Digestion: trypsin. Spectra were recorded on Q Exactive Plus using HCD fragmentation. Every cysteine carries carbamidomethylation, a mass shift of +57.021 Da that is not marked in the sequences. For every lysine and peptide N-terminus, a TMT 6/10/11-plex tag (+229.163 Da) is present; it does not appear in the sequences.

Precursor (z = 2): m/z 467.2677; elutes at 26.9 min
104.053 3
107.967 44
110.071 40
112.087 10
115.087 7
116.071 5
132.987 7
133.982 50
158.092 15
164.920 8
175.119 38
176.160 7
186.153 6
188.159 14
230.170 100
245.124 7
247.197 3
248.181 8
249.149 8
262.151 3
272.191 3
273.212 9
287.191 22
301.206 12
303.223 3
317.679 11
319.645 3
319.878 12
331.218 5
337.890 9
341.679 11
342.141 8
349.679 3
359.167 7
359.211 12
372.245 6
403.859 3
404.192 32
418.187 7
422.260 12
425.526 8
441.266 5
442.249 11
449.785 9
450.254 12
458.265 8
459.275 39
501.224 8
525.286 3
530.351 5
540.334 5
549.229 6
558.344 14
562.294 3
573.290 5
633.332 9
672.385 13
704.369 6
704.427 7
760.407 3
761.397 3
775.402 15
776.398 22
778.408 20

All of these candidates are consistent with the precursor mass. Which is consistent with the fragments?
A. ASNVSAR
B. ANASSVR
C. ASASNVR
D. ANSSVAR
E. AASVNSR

E - AASVNSR.

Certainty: 0.99
Annotation: 175.12 (y1) | 262.15 (y2) | 562.29 (y5) | 633.33 (y6) | 301.21 (b1) | 372.25 (b2) | 459.28 (b3) | 558.34 (b4) | 672.39 (b5) | 158.09 (y1-NH3) | 245.12 (y2-NH3) | 359.17 (y3-NH3) | 441.27 (b3-H2O) | 540.33 (b4-H2O) | 273.21 (a1) | 530.35 (a4) | 458.27 (precursor-H2O++) | 112.09 (R-NH3 immonium) | 230.17 (cleaved tag)